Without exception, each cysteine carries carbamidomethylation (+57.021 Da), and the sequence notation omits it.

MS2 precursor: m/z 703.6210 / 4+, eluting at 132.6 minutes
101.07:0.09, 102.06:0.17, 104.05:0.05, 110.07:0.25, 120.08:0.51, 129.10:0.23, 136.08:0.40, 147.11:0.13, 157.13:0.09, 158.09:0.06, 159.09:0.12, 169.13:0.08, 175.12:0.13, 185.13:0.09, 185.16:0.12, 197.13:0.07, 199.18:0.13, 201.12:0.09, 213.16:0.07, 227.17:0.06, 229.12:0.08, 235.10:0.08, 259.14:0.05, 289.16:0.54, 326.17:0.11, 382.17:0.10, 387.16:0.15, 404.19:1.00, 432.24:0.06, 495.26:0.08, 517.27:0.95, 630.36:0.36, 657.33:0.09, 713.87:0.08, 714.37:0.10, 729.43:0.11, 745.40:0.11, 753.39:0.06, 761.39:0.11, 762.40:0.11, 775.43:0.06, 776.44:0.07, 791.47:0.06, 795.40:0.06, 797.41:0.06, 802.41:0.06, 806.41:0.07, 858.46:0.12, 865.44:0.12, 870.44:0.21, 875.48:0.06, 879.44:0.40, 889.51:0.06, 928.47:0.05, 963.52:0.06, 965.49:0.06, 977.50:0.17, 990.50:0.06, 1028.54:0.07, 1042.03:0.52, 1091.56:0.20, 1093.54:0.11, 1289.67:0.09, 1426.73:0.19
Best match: YAFLLHGYQPVHPSFPVEVLIN(deam)GGR, 0.99
Mods: deamidation on N22
Precursor error: +0.2 ppm
Backbone bonds with an ion: 17 of 24
Source protein: Laminin subunit alpha-5 (Lama5, Q61001)
Protein positions: 1304-1328
Measured neutral mass: 2810.455 Da
Stretches of unproven order: Y1-A2, L5-H6, G7-Y8, P10-V11, S14-F15, P16-V17
Peaks accounted for: 101.07 immonium Q, 102.06 immonium E, 110.07 immonium H, 120.08 immonium F, 136.08 immonium Y, 158.09 y1-NH3, 169.13 int PV-CO, 175.12 y1, 185.16 int VL-CO, 197.13 int PV, 199.18 int LL-CO, 201.12 int VE-CO, 213.16 int VL, 227.17 int LL, 229.12 int VE, 235.10 b2, 259.14 y5²⁺, 289.16 y3, 326.17 int PVE, 382.17 b3, 387.16 y4-NH3, 404.19 y4, 495.26 b4, 517.27 y5, 630.36 y6, 657.33 int PSFPVE, 713.87 b12²⁺, 714.37 b12²⁺+i, 729.43 y7, 745.40 b6, 753.39 b13-H2O²⁺, 762.40 b13²⁺, 858.46 y8, 870.44 b15-H2O²⁺, 879.44 b15²⁺, 965.49 b8, 977.50 b17²⁺, 1042.03 b18²⁺, 1091.56 b19²⁺, 1093.54 b9, 1289.67 b11, 1426.73 b12

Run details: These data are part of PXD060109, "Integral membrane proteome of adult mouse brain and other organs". Species sampled: Mus musculus. Experimental condition: genotype: wild type; material: bladder; extract: integral membrane fraction (carbonate-extracted); time: adult. Cleaved with trypsin.